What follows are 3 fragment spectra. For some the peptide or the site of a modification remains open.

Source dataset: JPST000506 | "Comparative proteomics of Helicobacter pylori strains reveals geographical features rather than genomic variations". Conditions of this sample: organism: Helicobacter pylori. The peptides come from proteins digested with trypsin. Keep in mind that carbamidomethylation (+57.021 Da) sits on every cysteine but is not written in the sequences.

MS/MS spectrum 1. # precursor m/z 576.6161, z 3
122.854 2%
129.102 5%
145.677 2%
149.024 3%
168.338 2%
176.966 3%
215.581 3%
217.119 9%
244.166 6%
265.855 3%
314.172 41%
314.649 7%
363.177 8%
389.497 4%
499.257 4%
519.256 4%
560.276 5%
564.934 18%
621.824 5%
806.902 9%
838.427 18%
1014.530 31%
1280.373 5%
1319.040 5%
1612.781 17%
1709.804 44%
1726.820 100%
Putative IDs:
* NGPTDIDRRPSNCPK at M+1 - 0.85
* something unlisted - 0.15
Fragment matches: y1-H2O at 129.102; y2 at 244.166; y8-NH3++ at 499.257; y10++ at 621.824; y14++ at 806.902; y8 at 1014.530; y14 at 1612.781

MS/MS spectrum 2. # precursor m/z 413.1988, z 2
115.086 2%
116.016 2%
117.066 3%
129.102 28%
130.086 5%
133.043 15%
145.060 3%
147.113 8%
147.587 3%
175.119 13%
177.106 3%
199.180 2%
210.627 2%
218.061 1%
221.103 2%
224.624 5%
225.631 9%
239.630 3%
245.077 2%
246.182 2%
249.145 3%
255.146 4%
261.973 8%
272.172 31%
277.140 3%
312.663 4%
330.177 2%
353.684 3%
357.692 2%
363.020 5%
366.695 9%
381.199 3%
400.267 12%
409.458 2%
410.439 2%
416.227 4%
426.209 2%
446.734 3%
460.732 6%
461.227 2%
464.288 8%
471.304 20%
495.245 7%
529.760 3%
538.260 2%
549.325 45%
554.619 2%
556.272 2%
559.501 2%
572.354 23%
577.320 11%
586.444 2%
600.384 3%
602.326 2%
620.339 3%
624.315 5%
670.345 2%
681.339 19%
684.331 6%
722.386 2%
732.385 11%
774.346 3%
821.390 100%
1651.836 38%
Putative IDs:
* GSGCAFVK - 0.85
* something unlisted - 0.15
Fragment matches: a2 at 117.066; y1-H2O at 129.102; y1-NH3 at 130.086; immonium C(cam) at 133.043; b2 at 145.060; y1 at 147.113; y2 at 246.182; y5++ at 312.663; y4 at 464.288; y5 at 624.315; y6 at 681.339

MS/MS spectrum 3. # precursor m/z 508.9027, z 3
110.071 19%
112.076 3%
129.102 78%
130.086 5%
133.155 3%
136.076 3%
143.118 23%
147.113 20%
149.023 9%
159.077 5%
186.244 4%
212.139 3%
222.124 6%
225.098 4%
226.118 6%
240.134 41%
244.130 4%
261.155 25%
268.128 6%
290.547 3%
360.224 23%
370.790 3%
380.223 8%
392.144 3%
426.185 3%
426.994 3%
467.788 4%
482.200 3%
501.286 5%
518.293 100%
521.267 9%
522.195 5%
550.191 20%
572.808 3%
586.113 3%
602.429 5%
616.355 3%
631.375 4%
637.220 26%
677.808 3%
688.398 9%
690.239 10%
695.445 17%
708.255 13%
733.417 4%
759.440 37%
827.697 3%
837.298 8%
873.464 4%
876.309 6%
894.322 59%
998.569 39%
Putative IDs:
* N(-17.03)GEEHSAEGLGTVNK - 0.70
* something unlisted - 0.30
Fragment matches: immonium H at 110.071; y1-H2O at 129.102; y1-NH3 at 130.086; y1 at 147.113; internal SA at 159.077; internal HS at 225.098; y2-NH3 at 244.130; y2 at 261.155; y3 at 360.224; y5 at 518.293; a5 at 522.195; b5 at 550.191; y6 at 631.375; b6 at 637.220; y7 at 688.398; b7 at 708.255; b8 at 837.298; b9-H2O at 876.309; b9 at 894.322